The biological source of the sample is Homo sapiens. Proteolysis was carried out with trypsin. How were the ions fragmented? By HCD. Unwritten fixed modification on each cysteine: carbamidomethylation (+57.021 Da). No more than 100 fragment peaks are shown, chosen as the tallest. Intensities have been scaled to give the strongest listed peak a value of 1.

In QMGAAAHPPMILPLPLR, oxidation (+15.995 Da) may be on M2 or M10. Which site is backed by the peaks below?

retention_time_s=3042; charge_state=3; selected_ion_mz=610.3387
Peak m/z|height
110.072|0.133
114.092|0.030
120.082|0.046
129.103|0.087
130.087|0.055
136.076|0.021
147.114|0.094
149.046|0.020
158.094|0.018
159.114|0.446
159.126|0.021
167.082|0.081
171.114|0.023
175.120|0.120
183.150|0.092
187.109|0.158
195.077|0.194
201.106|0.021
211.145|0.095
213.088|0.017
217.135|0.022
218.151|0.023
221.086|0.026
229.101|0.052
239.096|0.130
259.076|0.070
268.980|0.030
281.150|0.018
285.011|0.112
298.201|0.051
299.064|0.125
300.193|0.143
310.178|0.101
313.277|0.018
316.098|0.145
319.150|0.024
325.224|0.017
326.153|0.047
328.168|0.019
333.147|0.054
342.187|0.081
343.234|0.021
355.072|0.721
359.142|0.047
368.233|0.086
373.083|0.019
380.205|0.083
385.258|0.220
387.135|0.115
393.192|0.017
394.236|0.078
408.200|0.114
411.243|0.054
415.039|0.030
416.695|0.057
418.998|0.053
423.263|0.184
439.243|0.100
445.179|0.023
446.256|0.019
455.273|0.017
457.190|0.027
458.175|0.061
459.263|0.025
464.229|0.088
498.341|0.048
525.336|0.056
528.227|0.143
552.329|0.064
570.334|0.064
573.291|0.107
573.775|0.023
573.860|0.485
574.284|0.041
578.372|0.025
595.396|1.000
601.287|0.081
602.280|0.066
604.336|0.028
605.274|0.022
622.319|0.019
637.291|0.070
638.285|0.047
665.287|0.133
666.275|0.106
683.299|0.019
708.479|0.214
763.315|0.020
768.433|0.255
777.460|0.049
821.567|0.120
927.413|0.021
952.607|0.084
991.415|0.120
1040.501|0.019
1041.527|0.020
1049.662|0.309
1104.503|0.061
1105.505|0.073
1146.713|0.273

The site is M2, and the peptide is written QM[+15.9949]GAAAHPPMILPLPLR. The modification must be on M2, not on M10, to fit y10++ at 573.860, y9 at 1049.662 and y10 at 1146.713.

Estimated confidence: near certain, 99%
Explained peaks: 175.120 is y1; 385.258 is y3; 498.341 is y4; 595.396 is y5; 298.201 is y5++; 708.479 is y6; 821.567 is y7; 952.607 is y8; 1049.662 is y9; 525.336 is y9++; 1146.713 is y10; 573.860 is y10++; 777.460 is y15++; 683.299 is b7; 158.094 is y1-NH3; 368.233 is y3-NH3; 578.372 is y5-NH3; 259.076 is b2-NH3; 316.098 is b3-NH3; 387.135 is b4-NH3; 457.190 is b5-H2O; 458.175 is b5-NH3; 528.227 is b6-H2O; 665.287 is b7-H2O; 666.275 is b7-NH3; 333.147 is b7-H2O++; 991.415 is b10-NH3; 1104.503 is b11-NH3; 604.336 is precursor-H2O+++; 183.150 is internal LP-CO; 201.106 is internal PM-CO; 211.145 is internal LP; 229.101 is internal PM; 326.153 is internal PPM; 342.187 is internal PMI; 439.243 is internal PPMI; 455.273 is internal PMIL; 552.329 is internal PPMIL; 110.072 is immonium H; 1105.505 is b11-NH3 M+1